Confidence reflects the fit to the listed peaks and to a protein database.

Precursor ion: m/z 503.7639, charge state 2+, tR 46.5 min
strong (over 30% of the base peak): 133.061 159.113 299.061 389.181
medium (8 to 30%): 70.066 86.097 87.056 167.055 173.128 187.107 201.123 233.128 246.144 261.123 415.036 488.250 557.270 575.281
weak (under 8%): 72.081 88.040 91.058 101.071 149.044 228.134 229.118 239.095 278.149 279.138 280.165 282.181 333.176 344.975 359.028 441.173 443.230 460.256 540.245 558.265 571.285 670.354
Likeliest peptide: not identified

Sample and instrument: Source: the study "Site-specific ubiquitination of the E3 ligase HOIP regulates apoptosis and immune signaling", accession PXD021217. Derived from Homo sapiens. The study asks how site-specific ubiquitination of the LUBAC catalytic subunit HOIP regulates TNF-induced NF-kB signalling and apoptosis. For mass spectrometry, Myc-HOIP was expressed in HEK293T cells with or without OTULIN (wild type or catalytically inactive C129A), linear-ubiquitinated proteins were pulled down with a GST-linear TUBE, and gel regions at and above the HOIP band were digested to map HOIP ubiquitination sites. Recorded for this sample: strain: HEK293T; material: cells; extract: GST-linear TUBE pulldown, in-gel tryptic digest. Proteins were proteolysed with trypsin. Note that the data were acquired on Q Exactive with HCD fragmentation.